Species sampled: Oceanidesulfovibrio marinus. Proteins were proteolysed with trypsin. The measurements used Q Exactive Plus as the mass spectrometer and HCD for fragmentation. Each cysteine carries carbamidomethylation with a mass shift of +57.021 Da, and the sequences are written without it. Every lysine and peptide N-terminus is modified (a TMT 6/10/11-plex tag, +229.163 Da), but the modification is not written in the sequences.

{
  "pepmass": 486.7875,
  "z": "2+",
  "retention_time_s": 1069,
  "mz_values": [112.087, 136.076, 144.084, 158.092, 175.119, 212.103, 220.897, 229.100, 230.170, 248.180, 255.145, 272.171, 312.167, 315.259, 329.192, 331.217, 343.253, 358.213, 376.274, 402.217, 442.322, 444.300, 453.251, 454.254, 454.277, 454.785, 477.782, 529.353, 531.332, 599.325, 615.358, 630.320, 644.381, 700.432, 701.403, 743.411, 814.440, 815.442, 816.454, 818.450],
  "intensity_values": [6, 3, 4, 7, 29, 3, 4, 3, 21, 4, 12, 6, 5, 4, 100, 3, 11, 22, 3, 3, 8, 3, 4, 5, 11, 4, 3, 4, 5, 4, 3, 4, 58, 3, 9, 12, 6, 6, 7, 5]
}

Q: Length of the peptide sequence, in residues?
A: Peptide length = 7 residues.

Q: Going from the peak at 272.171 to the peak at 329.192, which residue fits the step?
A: Here the gap is 57.021, a match for glycine (G) with its residue mass of 57.021.

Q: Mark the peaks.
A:
- imm R-NH3, 112.087
- y1-NH3, 158.092
- y1, 175.119
- tag ion, 230.170
- y2-NH3, 255.145
- y2, 272.171
- y3-NH3, 312.167
- a1, 315.259
- y3, 329.192
- b1, 343.253
- b2, 442.322
- precursor-H2O++, 477.782
- b3, 529.353
- y6, 630.320
- b4, 644.381
- b5, 701.403

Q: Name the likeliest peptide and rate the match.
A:
#1 LVSDGPR [99%]

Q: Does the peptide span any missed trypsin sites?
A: None were missed.

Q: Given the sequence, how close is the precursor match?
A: Against the calculated m/z of 486.7874, the error is +0.2 ppm.

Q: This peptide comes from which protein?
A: 3-oxoacyl-[acyl-carrier-protein] synthase 2 (fabF, A0ABX6NFX6), residues 121 to 127.

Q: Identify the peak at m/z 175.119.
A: m/z 175.119 is labelled y1, which refers to the last residue (R), charge 1+.